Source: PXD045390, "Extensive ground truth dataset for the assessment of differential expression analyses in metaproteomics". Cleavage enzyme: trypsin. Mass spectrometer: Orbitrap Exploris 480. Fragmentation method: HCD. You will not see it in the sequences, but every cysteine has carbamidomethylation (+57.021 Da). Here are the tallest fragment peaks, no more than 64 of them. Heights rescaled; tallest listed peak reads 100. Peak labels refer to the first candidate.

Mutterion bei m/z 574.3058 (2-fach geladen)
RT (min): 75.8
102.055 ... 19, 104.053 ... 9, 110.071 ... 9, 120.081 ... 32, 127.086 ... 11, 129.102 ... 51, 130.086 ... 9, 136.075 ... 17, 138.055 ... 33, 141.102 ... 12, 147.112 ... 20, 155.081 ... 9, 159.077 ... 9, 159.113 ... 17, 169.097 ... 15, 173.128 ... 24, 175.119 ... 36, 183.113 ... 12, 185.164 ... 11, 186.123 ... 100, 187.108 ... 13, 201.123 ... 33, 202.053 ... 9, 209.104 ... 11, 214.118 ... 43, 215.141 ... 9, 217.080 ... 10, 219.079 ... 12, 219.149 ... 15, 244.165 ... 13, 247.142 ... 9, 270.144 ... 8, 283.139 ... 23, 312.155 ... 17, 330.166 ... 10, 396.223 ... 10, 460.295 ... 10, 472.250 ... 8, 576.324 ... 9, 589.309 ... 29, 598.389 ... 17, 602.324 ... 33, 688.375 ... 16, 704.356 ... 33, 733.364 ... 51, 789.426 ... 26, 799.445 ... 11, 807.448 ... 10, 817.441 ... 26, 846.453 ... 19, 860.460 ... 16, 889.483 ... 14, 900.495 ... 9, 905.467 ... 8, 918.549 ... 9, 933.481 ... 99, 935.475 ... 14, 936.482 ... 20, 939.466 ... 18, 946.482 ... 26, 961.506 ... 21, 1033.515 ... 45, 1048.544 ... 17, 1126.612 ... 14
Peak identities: 159.113 is a(2) | 169.097 is b(2)-H2O | 175.119 is y(1) | 187.108 is b(2) | 270.144 is b(3)-H2O | 472.250 is y(8)-H2O++ | 589.309 is y(4) | 688.375 is y(5) | 789.426 is y(6) | 860.460 is y(7) | 961.506 is y(8) | 1048.544 is y(9)
Call: VSTATVWLDR, 99%
PTMs: none
Chemical formula: C51H82N14O16
Monoisotopic mass: 1146.6033 Da
Mass error: -5.5 ppm
Matched intensity: 17%
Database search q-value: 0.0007
Neutral mass: 1146.597 Da
Order not shown by the fragments: W7-D9